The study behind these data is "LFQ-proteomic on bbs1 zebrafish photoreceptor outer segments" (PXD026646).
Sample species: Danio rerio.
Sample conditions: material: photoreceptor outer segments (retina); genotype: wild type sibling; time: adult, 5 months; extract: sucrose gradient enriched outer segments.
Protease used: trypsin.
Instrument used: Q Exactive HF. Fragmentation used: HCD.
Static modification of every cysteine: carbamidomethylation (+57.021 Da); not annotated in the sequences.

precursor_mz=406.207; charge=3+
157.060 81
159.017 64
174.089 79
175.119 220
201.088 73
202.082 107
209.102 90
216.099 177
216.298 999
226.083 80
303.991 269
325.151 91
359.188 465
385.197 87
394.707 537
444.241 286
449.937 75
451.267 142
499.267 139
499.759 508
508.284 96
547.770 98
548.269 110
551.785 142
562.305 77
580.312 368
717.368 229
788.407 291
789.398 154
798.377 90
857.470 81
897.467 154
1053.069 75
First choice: NSQVAHEYIR
Chance of being right: 99%
Molecular formula: C52H81N17O17; Bond coverage: 8 of 9; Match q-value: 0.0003; Measured neutral mass: 1215.599 Da
Assigned peaks: 175.119 [y1 +R] | 451.267 [y3 +YI] | 580.312 [y4 +E] | 717.368 [y5 +H] | 359.188 [y5^2] | 788.407 [y6 +A] | 394.707 [y6^2] | 444.241 [y7^2 +V] | 551.785 [y9^2 +SQ] | 202.082 [b2 +NS] | 499.267 [y8-H2O^2] | 499.759 [y8-NH3^2] | 174.089 [a2] | 209.102 [int. AH] | 216.099 [int. SQ]